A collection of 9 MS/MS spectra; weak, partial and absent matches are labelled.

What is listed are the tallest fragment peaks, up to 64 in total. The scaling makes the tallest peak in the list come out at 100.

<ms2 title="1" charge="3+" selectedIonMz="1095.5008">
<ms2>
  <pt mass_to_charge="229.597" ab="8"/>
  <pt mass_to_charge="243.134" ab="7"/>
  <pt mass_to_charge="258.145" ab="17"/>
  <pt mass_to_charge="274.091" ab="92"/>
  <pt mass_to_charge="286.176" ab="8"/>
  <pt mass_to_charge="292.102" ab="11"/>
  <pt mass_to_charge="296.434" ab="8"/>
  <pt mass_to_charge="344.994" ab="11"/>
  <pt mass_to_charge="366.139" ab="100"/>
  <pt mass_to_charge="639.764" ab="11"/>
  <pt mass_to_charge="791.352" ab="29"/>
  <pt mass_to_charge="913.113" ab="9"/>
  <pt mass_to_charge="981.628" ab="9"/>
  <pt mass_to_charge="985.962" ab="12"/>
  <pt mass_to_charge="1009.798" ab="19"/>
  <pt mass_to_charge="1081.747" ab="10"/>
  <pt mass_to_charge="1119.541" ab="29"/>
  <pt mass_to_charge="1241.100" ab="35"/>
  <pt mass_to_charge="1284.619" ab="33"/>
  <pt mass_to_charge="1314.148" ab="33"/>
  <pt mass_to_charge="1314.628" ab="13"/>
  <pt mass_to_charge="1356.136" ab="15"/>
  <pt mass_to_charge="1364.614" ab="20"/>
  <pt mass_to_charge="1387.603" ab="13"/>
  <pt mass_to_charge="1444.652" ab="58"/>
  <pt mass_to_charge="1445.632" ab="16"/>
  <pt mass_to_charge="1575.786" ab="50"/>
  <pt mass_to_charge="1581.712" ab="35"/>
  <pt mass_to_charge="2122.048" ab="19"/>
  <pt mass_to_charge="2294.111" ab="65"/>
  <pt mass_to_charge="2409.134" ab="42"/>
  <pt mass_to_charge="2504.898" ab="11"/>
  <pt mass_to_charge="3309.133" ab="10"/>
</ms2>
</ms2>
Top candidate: SLGPN[+0.9840]SC[+57.0215]SAN[+0.9840]GPGLYLIHGPNLYC[+57.0215]YSDVEK
Conf.: moderate, 80%
Peak identities:
b3: 258.145
y13^2: 791.352
y16^2: 985.962
y19^2: 1119.541
y22^2: 1241.100
y23^2: 1284.619
y24-17^2: 1356.136
y24^2: 1364.614
y11: 1387.603
y12: 1444.652
y13: 1581.712

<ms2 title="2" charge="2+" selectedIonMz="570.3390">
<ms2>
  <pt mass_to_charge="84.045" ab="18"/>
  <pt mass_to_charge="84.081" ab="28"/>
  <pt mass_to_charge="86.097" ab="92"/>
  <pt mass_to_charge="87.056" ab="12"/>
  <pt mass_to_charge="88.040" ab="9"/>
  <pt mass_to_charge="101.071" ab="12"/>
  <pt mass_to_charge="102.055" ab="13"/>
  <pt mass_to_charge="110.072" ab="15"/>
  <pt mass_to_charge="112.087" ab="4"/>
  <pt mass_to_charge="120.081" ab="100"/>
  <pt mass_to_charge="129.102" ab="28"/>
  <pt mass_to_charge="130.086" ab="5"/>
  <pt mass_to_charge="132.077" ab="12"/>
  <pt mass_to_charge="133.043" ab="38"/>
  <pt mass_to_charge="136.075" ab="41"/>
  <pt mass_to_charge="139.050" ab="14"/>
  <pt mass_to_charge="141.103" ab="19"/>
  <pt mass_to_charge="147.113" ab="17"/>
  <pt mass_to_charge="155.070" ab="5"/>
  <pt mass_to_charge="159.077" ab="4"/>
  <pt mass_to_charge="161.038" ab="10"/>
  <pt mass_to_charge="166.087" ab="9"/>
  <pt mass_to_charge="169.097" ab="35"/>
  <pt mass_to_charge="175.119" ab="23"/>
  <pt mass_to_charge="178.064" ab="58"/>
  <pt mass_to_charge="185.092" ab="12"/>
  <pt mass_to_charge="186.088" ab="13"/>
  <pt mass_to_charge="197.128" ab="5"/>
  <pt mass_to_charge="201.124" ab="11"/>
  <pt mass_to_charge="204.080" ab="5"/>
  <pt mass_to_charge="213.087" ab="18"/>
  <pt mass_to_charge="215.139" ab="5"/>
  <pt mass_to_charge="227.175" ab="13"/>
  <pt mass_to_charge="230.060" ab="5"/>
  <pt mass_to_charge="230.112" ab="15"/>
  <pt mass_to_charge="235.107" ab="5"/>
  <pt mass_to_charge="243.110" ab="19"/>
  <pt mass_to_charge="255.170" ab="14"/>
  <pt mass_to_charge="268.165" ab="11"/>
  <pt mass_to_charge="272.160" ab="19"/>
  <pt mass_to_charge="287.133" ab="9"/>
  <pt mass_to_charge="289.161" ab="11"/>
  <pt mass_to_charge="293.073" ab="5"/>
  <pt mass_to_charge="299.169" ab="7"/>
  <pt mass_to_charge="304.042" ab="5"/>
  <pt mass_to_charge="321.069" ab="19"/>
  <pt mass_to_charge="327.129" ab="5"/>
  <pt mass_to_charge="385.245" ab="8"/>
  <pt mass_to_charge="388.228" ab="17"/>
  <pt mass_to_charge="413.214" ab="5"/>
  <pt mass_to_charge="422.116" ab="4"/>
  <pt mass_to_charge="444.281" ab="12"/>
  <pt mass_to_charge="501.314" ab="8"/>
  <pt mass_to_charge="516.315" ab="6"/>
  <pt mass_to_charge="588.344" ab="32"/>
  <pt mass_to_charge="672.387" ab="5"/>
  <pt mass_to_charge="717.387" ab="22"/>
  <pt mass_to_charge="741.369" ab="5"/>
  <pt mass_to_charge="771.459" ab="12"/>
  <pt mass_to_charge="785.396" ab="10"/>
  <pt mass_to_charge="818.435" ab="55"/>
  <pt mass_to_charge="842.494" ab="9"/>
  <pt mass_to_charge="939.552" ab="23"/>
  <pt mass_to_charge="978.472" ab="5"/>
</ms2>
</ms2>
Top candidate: LSPAVIDSPLK
Conf.: strong, 85%
Chemical formula: C52H90N12O16; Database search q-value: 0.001; Protein match: Phospholipid transfer protein (PLTP, P55058); Organism: Homo sapiens
Peak identities:
immonium K-17: 84.081
immonium L/I: 86.097
immonium D: 88.040
y1-18: 129.102
y1-17: 130.086
y1: 147.113
b2: 201.124
y4: 444.281
y6: 672.387
y7: 771.459
y8: 842.494
y9: 939.552

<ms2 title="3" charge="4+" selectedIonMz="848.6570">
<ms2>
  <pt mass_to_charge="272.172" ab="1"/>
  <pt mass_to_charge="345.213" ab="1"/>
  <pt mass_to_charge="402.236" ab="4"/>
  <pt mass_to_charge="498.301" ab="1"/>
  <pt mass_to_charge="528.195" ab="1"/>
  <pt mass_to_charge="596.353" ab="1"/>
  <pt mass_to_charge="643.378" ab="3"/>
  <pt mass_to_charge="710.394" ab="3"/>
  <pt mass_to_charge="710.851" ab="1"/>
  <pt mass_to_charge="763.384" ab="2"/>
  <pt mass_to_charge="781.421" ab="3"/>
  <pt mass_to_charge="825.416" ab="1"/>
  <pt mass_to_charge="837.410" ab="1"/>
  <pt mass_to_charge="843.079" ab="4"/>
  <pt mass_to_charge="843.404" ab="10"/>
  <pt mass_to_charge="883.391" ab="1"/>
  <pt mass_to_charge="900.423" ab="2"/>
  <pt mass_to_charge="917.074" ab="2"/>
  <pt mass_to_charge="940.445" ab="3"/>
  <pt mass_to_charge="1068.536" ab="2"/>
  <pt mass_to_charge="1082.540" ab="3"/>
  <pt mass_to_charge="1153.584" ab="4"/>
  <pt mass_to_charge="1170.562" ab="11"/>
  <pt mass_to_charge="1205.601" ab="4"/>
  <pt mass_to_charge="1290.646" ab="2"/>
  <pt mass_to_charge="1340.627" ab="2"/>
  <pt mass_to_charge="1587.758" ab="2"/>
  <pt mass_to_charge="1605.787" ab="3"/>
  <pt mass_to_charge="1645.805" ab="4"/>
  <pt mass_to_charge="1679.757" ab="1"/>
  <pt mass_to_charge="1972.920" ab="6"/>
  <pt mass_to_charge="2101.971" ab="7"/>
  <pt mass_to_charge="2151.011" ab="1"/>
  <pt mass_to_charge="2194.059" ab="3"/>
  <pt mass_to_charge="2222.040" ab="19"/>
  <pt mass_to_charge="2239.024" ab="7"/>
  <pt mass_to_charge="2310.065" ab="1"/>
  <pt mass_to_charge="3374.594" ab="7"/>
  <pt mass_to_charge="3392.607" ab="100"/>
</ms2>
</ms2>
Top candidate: LLRDPADASE[+14.0157]AHESSSRGEAGAPGEEDIQGPTK
Conf.: very weak, 35%
Peak identities:
y3: 345.213
y4: 402.236
b4: 498.301
internal PGEED: 528.195
y6: 643.378
b7: 781.421
b27^3: 917.074
b10: 1082.540
b11: 1153.584
y11: 1170.562
b12: 1290.646
y20: 1972.920
y21: 2101.971
b21: 2151.011
a22: 2194.059
b22: 2222.040
y22: 2239.024
y23: 2310.065

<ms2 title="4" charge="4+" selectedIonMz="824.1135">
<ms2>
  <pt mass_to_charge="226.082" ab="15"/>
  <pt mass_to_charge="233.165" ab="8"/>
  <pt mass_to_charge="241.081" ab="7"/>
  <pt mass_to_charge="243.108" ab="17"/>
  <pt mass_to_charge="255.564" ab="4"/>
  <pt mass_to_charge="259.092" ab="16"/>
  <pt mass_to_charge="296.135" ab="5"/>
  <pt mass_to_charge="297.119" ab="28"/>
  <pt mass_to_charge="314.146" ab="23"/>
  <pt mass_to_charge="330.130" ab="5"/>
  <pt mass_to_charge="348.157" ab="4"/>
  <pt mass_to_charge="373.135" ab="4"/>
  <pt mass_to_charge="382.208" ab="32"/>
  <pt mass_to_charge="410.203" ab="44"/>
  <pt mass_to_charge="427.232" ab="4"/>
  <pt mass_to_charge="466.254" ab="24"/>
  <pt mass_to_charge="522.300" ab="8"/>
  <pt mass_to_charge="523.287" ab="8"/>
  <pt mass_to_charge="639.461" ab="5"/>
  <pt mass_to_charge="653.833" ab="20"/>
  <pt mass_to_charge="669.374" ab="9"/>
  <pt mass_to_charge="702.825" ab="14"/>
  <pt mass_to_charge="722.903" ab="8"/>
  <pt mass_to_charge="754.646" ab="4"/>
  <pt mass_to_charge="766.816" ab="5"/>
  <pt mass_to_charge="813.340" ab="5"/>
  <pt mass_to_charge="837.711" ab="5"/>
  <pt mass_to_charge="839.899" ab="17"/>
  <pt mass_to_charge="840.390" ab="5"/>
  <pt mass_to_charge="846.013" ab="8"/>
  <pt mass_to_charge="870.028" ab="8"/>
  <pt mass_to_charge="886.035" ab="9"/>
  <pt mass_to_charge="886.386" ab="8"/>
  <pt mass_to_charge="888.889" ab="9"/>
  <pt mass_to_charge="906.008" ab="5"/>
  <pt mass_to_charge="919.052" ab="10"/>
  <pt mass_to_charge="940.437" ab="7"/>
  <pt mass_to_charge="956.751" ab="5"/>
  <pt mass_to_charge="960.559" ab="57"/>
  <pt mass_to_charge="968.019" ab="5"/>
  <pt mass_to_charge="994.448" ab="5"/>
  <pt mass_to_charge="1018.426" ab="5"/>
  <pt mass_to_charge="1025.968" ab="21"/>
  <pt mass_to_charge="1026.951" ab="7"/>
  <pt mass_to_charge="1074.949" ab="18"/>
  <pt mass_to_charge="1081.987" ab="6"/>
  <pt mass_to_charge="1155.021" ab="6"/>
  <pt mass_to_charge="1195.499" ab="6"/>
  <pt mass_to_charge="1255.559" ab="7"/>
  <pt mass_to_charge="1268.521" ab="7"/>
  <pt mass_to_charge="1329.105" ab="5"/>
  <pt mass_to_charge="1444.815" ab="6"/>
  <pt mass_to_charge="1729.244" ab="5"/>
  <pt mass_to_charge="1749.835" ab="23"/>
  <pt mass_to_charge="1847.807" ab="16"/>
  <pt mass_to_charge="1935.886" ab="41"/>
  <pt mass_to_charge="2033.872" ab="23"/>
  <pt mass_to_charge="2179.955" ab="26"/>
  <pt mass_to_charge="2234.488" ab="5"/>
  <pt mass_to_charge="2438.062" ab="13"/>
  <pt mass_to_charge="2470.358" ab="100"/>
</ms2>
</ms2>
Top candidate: QNALLFAEEEDGEAGAEDKRSQEET[+79.9663]PGHR
Conf.: moderate, 70%
Runners-up: QNALLFAEEEDGEAGAEDKRS[+79.9663]QEETPGHR - very weak, 20%
Same sequence; the site is what is uncertain.
Protein match: Neurosecretory protein VGF (VGF, O15240); Organism: Homo sapiens
Peak identities under the best match:
b2-17: 226.082
internal EE-18: 241.081
b2: 243.108
internal EE: 259.092
b3-18: 296.135
b3-17: 297.119
b3: 314.146
internal AEE: 330.130
internal FAE: 348.157
internal DGEA: 373.135
b4-17: 410.203
b4: 427.232
y4: 466.254
b5-18: 522.300
b5-17: 523.287
y11-98^2: 653.833
b6-18: 669.374
y11^2: 702.825
y15-98^2: 839.899
y22^3: 846.013
y15^2: 888.889
y19-98^2: 1025.968
y19^2: 1074.949
y22^2: 1268.521
y16-98: 1749.835
y16: 1847.807
y18-98: 1935.886
y18: 2033.872
y20-98: 2179.955
y22-98: 2438.062

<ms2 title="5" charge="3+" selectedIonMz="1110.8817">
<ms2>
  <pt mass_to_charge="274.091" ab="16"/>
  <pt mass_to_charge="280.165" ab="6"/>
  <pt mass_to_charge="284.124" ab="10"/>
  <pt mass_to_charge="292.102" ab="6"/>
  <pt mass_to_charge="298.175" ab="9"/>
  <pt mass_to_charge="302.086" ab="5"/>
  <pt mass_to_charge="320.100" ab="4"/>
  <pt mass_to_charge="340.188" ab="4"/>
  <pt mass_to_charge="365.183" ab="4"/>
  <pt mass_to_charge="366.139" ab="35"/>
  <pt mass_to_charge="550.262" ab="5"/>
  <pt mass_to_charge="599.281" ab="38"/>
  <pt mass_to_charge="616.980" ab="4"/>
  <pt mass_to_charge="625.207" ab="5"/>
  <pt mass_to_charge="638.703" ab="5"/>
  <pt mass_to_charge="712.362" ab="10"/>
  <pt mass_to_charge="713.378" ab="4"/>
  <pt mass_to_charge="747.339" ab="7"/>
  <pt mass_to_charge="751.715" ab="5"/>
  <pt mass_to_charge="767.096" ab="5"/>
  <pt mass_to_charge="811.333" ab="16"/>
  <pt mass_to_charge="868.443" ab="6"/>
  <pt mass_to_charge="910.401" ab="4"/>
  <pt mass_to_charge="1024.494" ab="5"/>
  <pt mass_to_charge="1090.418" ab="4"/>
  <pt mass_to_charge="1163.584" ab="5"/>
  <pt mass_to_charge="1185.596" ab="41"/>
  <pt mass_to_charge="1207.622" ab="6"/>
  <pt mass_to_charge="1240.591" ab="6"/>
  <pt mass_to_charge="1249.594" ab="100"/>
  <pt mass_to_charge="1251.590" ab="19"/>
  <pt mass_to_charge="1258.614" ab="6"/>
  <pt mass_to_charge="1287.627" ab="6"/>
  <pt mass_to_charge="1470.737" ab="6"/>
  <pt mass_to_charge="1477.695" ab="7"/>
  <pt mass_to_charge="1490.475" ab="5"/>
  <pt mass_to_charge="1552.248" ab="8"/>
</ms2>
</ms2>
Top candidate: QDSLSSQNQLGVLPLSWDIPELVNM[+15.9949]GQW[+31.9898]K
Conf.: weak, 40%
Peak identities:
internal PLS-18: 280.165
internal PLS: 298.175
internal IPE: 340.188
y2: 365.183
y4: 550.262
internal PLSWD: 599.281
internal PLSWDI: 712.362
y6-64: 747.339
y6: 811.333
y7: 910.401
y20-17^2: 1163.584
y10-64: 1185.596
b12-17: 1240.591
y10: 1249.594
y12: 1477.695

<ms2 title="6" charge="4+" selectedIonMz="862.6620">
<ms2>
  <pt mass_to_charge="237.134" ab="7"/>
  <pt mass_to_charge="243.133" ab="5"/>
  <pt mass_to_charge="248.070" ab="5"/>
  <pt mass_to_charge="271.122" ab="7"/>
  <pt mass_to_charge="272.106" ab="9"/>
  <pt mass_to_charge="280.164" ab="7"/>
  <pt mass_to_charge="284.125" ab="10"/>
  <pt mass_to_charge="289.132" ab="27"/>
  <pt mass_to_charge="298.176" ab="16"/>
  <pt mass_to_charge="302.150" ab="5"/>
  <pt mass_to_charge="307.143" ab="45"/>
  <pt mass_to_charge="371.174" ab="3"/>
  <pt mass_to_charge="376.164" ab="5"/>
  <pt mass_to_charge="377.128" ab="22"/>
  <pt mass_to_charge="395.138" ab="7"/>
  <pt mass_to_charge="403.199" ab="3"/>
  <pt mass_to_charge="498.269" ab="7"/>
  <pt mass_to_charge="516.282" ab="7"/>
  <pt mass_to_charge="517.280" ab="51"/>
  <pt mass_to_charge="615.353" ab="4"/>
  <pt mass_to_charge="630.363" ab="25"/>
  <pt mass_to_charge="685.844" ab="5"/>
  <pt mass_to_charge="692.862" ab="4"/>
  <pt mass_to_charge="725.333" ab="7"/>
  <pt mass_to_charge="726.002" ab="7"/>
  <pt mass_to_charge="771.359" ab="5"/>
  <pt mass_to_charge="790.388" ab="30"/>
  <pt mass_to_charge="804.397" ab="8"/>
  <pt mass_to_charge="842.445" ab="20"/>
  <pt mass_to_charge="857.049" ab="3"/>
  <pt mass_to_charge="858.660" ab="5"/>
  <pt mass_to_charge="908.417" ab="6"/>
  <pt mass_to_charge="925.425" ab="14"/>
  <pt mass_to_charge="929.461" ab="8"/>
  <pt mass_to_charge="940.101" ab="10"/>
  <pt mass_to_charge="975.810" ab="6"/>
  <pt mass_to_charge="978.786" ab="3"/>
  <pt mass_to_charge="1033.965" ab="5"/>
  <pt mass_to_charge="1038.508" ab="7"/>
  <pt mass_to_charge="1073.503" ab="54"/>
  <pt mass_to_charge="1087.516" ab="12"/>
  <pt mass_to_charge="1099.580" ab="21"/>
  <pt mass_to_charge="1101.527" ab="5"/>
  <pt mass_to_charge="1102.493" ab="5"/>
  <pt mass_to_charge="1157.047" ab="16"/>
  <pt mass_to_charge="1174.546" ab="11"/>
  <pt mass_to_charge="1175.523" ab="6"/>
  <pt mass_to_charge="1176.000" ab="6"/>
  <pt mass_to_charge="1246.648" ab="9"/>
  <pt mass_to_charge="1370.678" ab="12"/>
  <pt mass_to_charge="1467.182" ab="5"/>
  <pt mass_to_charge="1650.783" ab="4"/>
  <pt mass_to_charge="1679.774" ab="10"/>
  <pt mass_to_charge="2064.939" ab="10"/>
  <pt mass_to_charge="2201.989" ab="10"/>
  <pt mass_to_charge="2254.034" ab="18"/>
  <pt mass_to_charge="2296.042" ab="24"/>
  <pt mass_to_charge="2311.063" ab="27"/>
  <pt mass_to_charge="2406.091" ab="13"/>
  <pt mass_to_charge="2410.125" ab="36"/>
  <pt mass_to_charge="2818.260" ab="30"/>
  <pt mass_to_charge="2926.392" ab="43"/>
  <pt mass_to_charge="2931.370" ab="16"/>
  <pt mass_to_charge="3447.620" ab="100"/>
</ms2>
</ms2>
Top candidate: unassigned

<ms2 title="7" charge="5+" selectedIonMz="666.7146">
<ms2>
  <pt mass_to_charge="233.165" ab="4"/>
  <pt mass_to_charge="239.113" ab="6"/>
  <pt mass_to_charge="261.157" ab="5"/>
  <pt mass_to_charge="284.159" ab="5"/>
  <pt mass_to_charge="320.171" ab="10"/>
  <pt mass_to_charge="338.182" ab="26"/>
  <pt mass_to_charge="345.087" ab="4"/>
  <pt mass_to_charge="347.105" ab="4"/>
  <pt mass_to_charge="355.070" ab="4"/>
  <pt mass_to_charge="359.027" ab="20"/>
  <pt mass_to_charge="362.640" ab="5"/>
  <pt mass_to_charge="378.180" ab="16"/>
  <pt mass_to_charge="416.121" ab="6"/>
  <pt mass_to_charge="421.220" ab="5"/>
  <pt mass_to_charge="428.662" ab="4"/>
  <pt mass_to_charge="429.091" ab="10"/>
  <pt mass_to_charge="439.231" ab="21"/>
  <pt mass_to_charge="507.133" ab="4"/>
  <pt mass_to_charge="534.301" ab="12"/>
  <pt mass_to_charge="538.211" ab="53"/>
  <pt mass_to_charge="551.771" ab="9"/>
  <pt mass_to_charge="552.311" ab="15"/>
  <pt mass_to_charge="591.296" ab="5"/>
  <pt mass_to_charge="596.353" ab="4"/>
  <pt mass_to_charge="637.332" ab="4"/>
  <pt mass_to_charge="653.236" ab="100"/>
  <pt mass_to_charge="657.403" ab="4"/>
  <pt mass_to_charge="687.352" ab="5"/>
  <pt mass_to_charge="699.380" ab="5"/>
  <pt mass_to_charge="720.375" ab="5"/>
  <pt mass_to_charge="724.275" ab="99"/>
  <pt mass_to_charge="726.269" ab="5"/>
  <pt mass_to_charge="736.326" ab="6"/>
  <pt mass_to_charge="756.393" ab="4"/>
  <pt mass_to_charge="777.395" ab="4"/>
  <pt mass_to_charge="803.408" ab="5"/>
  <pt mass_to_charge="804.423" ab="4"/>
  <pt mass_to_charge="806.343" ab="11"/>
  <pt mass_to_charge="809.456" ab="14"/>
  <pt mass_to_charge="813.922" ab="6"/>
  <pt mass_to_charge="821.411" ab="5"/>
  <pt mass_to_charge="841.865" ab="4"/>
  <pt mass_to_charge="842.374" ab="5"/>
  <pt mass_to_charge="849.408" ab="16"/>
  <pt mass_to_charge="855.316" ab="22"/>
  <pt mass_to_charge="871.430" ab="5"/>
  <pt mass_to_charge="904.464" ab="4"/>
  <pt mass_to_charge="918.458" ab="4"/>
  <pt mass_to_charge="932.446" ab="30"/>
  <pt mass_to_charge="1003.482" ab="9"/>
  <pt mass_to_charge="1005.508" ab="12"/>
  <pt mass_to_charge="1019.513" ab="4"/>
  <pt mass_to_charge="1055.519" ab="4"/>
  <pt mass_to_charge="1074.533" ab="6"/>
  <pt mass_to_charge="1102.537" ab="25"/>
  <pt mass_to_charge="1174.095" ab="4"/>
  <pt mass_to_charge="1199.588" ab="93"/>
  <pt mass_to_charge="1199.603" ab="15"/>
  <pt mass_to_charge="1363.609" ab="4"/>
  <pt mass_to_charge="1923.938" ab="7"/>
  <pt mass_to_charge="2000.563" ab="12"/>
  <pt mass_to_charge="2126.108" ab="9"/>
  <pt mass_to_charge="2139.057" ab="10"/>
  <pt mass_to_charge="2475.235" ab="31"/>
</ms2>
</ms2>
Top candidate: SLHTLFGDKLC[+57.0215]TVAT[-18.0106]LRETYGEMADC[+57.0215]C[+57.0215]AK
Conf.: weak, 60%
Runners-up: SLHTLFGDKLC[+57.0215]TVATLRET[-18.0106]YGEMADC[+57.0215]C[+57.0215]AK - very weak, 10%; SLHTLFGDKLC[+57.0215]T[-18.0106]VATLRETYGEMADC[+57.0215]C[+57.0215]AK - very weak, 5%; SLHTLFGDKLC[+57.0215]TVATLRE[-18.0106]TYGEMADC[+57.0215]C[+57.0215]AK - very weak, 5%
Same sequence; the site is what is uncertain.
Peak identities under the best match:
internal LF-28: 233.165
internal HT: 239.113
internal LF: 261.157
b3-18: 320.171
b3: 338.182
y6^2: 362.640
y3: 378.180
b4-18: 421.220
b4: 439.231
internal ADC[+57.0215]C[+57.0215]: 507.133
b5-18: 534.301
y4: 538.211
b5: 552.311
y5: 653.236
b12^2: 687.352
b6: 699.380
y6: 724.275
b7: 756.393
b15^2: 813.922
y7: 855.316
b8: 871.430
b19: 2126.108
b22: 2475.235

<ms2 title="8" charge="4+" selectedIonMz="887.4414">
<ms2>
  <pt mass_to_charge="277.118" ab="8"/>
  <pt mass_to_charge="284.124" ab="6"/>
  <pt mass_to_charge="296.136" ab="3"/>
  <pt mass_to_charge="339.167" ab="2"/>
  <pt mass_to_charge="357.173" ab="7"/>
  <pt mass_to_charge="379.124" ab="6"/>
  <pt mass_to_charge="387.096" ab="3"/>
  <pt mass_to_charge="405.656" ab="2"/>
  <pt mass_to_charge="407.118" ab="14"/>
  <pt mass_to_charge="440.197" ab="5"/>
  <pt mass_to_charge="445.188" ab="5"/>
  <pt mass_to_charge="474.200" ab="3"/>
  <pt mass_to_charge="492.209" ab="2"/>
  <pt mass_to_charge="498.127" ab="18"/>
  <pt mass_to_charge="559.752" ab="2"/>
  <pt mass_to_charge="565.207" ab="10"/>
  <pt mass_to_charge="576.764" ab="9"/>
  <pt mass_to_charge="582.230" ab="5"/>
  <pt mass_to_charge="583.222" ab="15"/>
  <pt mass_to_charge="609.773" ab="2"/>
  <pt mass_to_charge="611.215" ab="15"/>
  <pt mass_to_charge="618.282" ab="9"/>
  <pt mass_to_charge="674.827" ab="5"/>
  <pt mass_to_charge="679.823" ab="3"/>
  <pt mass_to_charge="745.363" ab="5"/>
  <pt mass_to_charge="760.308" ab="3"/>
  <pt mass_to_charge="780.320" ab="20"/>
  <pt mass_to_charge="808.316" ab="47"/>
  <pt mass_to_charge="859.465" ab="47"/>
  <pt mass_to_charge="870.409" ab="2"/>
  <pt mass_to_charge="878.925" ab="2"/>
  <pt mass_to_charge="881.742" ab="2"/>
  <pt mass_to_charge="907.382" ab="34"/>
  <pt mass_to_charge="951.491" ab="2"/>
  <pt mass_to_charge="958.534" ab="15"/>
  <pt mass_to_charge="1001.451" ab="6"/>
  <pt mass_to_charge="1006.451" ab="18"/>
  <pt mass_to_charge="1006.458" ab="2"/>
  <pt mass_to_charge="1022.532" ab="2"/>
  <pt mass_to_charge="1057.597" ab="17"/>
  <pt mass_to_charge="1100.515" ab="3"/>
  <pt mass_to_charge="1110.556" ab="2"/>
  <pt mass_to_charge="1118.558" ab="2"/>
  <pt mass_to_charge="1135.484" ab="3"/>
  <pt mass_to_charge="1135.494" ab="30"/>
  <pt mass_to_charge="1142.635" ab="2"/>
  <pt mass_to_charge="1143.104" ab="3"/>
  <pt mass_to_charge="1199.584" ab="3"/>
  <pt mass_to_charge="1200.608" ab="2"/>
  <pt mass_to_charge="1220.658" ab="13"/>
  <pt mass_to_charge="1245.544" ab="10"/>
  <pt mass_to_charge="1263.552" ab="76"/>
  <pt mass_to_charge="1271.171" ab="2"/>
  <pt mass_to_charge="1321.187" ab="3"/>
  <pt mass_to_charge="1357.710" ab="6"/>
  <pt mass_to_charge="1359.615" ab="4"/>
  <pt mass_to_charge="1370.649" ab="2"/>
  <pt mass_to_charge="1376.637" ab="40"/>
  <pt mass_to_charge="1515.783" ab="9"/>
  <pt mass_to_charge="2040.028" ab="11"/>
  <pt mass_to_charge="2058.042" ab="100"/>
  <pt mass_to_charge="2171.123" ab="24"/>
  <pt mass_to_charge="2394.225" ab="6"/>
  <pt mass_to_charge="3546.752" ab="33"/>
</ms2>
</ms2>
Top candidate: [+57.0215]-HTTC[+57.0215]NHVVEQLLPTSAWGTHYVVPTLASQSR
Conf.: very weak, 35%
Peak identities:
b2: 296.136
internal VEQ-18: 339.167
internal VEQ: 357.173
b7-18^2: 445.188
b11-18^2: 679.823
b12^2: 745.363
a6: 780.320
b6: 808.316
y8: 859.465
b15-18^2: 878.925
b7: 907.382
y9: 958.534
b8: 1006.451
y10: 1057.597
b9: 1135.494
y11: 1220.658
b10-18: 1245.544
b10: 1263.552
y12: 1357.710
b11-17: 1359.615
b11: 1376.637
y14: 1515.783
y19-18: 2040.028
y19: 2058.042
y20: 2171.123
p: 3546.752

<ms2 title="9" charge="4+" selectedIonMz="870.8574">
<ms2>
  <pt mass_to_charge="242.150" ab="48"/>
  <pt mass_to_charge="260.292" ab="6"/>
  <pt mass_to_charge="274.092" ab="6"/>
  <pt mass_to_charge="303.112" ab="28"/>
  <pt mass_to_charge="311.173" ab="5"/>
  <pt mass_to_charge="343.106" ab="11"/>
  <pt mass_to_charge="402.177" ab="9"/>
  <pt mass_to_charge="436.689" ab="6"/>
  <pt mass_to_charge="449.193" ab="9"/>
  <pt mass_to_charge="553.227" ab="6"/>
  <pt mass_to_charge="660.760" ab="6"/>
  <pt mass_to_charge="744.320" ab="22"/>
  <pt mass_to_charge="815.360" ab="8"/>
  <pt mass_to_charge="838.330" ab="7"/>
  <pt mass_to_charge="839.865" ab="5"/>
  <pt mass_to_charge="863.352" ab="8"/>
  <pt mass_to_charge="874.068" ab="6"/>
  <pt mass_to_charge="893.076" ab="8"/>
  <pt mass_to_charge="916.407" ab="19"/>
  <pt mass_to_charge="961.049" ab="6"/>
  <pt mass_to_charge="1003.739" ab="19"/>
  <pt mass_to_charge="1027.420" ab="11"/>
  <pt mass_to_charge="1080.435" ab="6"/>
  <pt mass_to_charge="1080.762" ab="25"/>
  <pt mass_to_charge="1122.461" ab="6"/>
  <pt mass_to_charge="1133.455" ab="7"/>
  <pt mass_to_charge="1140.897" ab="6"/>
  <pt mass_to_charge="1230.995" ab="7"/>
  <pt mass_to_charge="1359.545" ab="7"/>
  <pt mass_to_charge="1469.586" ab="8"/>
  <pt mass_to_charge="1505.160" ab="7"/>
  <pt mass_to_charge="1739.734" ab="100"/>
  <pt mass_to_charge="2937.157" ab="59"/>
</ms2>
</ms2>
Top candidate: IQC[+57.0215]AAGYEQSEH[+57.0215]NVC[+57.0215]QDIDEC[+57.0215]TAGTHNC[+57.0215]R
Conf.: very weak, 20%
Runners-up: IQC[+57.0215]AAGYEQSEHNVC[+57.0215]QD[+57.0215]IDEC[+57.0215]TAGTHNC[+57.0215]R - very weak, 5%
Same sequence; the site is what is uncertain.
Peak identities under the best match:
b2: 242.150
internal C[+57.0215]AA: 303.112
b3: 402.177
y3: 449.193
y11^2: 660.760
y6: 744.320
y7: 815.360
y21^3: 863.352
y8: 916.407
y27^3: 1080.435
y18^2: 1122.461
y24: 2937.157

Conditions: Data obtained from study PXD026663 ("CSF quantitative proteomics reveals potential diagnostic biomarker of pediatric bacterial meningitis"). Material from Homo sapiens was analysed. CSF 50 ul, RapigestSF denaturation, DTT reduction, IAM alkylation, overnight trypsin digestion, desalting; nanoLC (EASY-nLC 1000) Q Exactive Plus, 120 min gradient, DDA HCD. Peptides were generated by digestion with trypsin. Where isotope peaks gave a fragment's charge, it was converted to its singly charged m/z.